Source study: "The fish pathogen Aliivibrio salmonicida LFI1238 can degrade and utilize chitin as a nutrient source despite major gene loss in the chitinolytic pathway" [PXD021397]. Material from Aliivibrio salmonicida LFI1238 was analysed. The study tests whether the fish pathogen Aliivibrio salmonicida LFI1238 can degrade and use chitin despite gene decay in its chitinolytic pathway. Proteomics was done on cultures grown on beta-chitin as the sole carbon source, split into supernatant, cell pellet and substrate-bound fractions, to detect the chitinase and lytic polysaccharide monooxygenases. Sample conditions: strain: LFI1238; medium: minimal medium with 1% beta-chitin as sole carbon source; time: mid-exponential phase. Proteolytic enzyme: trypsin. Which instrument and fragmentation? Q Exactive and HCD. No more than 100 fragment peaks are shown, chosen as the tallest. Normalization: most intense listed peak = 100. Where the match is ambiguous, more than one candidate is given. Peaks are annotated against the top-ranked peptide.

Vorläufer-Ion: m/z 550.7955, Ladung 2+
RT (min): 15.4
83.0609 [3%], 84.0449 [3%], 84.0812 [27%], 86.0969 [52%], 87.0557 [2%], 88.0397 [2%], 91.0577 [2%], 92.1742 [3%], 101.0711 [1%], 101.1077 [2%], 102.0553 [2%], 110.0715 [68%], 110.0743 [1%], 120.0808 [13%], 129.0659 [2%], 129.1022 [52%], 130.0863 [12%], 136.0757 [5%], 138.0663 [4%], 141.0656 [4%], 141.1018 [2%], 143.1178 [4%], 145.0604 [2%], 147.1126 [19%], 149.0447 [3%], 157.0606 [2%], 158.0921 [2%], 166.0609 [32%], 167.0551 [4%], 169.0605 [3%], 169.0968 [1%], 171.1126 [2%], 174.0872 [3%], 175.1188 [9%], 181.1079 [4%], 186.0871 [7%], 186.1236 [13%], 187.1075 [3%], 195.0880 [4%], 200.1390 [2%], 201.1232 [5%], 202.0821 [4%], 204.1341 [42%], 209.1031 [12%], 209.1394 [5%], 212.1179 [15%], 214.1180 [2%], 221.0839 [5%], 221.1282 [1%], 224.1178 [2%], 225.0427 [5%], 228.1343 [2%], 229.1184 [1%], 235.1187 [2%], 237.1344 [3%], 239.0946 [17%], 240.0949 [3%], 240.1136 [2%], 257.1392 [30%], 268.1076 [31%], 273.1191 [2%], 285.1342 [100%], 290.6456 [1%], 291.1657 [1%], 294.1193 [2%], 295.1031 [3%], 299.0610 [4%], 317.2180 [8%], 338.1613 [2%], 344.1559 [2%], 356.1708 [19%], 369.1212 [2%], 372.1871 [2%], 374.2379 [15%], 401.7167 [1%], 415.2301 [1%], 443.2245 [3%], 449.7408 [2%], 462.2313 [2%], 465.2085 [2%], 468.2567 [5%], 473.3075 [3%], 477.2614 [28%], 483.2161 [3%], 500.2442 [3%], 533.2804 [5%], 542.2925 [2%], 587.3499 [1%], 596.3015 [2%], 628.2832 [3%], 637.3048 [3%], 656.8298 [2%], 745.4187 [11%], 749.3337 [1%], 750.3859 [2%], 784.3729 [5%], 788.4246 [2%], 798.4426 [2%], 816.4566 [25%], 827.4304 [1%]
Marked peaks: 147.1126 y1 +K; 204.1341 y2 +G; 317.2180 y3 +I; 374.2379 y4 +G; 473.3075 y5 +V; 587.3499 y6 +N; 745.4187 y8 +GT; 816.4566 y9 +A; 477.2614 y10++ +H; 285.1342 b2 +FH; 356.1708 b3 +A; 628.2832 b6 +GTN; 784.3729 b8 +VG; 129.1022 y1-H2O; 130.0863 y1-NH3; 186.1236 y2-H2O; 187.1075 y2-NH3; 798.4426 y9-H2O; 468.2567 y10-H2O++; 338.1613 b3-H2O; 257.1392 a2; 101.0711 internal-AG-CO; 129.0659 internal-AG; 143.1178 internal-GI-CO; 171.1126 internal-GI; 181.1079 internal-HA-CO; 209.1031 internal-HA; 214.1180 internal-NV; 228.1343 internal-GIG; 273.1191 internal-GTN; 344.1559 internal-AGTN; 372.1871 internal-GTNV; 84.0812 immonium K-NH3; 86.0969 immonium L/I; 87.0557 immonium N; 101.1077 immonium K; 110.0715 immonium H; 120.0808 immonium F
Sequences that fit: {"FHAGTNVGIGK": "confident"}
Theoretical neutral mass: 1099.5774 Da | Mass error: -0.9 ppm | Matched intensity: 70% | Bond coverage: 9 of 10 | Organism: Aliivibrio salmonicida | Residues whose order the peaks leave open: G4-T5